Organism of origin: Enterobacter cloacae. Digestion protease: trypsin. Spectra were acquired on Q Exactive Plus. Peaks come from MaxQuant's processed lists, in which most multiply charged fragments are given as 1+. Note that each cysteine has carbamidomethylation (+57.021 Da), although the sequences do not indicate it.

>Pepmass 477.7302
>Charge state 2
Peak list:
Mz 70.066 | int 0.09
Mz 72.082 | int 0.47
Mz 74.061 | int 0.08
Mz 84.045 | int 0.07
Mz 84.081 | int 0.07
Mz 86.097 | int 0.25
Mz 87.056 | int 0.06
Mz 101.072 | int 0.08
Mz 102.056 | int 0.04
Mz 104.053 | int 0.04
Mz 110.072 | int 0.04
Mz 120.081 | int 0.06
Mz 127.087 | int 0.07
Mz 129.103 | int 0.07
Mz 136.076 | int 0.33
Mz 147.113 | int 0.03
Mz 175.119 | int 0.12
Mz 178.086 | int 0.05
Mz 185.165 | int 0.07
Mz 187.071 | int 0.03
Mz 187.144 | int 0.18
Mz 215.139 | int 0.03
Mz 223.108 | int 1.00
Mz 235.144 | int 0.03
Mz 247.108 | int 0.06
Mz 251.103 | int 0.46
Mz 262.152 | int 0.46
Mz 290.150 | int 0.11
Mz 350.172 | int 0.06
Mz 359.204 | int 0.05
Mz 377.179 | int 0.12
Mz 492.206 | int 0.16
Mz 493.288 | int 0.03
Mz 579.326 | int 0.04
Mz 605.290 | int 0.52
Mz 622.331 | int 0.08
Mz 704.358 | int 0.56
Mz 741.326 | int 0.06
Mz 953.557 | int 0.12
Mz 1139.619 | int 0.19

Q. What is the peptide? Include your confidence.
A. SYVLDDSR
Confidence: 99%

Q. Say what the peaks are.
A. 175.119 y1; 262.152 y2; 377.179 y3; 492.206 y4; 605.290 y5; 704.358 y6; 251.103 b2; 350.172 b3; 223.108 a2; 72.082 imm. V; 86.097 imm. L/I; 136.076 imm. Y

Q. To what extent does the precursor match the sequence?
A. The expected m/z is 477.7300, making the error +0.4 ppm.

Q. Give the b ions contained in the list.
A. b2 and b3.

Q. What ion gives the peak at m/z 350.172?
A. What appears at m/z 350.172 is b3, namely the first 3 residues (SYV), charge 1+.

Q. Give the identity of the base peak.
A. m/z 223.108 is due to a2, that is, the first 2 residues (SY), charge 1+, minus CO.